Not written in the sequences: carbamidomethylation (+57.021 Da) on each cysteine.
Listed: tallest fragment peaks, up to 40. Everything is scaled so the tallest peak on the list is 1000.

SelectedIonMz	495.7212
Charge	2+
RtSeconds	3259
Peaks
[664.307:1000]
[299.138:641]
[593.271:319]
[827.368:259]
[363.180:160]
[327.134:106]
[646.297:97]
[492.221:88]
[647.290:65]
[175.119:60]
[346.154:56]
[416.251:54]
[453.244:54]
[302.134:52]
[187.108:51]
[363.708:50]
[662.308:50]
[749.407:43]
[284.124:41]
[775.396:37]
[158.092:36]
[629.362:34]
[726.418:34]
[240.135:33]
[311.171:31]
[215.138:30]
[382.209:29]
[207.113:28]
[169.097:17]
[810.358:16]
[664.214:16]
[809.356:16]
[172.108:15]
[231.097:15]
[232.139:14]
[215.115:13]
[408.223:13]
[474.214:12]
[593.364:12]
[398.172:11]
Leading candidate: YYATEMGR
P(correct): 0.99
Theoretical neutral mass: 989.4277 Da
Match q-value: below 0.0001
Measured neutral mass: 989.428 Da
Residues whose order the peaks leave open: none
Identified fragments:
158.092  y1-NH3
175.119  y1
215.115  y2-NH3
231.097  internal TE
232.139  y2
284.124  internal ATE-H2O
299.138  a2
302.134  internal ATE
327.134  b2
346.154  y3-NH3
363.180  y3
398.172  b3
474.214  y4-H2O
492.221  y4
593.271  y5
646.297  y6-H2O
664.307  y6
809.356  y7-H2O
810.358  y7-H2O+i
827.368  y7

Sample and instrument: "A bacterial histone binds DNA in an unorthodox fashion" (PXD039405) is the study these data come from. Proteolysis: trypsin. The method of fragmentation was HCD.